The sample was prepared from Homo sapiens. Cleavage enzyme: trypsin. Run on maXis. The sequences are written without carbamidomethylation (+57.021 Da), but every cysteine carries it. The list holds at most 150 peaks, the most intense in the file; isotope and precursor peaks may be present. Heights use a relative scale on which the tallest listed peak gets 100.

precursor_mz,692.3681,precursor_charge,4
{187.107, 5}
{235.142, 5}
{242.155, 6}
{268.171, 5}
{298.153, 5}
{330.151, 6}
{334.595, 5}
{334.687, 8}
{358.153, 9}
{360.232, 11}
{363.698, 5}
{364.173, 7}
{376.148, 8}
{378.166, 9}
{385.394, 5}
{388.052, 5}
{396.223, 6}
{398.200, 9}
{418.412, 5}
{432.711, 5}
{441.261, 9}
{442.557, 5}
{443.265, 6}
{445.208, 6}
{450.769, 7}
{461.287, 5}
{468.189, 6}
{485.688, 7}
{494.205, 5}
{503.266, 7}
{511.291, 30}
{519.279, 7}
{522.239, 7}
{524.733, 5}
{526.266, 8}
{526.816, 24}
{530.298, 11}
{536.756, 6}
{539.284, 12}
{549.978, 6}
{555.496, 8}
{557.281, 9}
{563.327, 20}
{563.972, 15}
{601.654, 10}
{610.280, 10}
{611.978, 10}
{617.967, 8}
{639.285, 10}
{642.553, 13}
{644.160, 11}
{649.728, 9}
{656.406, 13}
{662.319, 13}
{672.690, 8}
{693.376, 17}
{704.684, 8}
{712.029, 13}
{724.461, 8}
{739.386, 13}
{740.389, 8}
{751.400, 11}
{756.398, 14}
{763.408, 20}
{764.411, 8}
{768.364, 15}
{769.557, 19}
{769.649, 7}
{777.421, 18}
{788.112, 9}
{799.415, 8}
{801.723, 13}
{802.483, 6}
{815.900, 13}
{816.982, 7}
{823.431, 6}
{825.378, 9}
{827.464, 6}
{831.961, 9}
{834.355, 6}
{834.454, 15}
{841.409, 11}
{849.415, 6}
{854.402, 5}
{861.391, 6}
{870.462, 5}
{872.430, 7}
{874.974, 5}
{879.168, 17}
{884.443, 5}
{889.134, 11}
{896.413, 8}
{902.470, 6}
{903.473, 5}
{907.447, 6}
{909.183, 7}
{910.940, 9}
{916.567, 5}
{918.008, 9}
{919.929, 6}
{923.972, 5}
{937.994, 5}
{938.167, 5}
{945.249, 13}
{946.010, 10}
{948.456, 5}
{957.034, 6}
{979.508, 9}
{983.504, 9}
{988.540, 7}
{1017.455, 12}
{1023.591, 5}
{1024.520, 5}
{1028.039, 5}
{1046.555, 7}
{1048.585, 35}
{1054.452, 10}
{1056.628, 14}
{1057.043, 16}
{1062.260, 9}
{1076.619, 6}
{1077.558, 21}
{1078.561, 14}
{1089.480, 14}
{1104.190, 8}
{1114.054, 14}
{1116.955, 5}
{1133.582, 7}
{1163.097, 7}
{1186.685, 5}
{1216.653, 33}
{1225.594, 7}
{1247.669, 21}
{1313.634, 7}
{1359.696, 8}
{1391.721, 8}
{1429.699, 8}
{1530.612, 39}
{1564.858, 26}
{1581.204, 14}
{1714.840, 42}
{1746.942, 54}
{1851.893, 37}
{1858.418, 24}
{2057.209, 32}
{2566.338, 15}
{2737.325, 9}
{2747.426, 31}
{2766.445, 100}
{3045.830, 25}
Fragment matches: b(5)+ at 443.265; b(10)++ at 526.816; y(10)++ at 539.284; y(5)+ at 563.327; b(17)+++ at 563.972; y(18)+++ at 617.967; y(20)+++ at 704.684; y(7)+ at 763.408; y(7)+ M+1 at 764.411; b(8)+ at 802.483; y(8)+ at 834.454; y(17)-NH3++ at 849.415; y(10)+ at 1077.558; y(10)+ M+1 at 1078.561; y(17)+ at 1714.840; b(18)+ at 1746.942; y(18)+ at 1851.893; precursor+ at 2766.445
Ranked matches:
#1 KATAAVIFLHGLGDTGHGWAEAFAGIR | probable
Modifications: none | Monoisotopic mass: 2765.4402 Da | Precursor error: +1.1 ppm | Bond coverage: 10 of 26 | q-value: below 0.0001 | Measured neutral mass: 2765.443 Da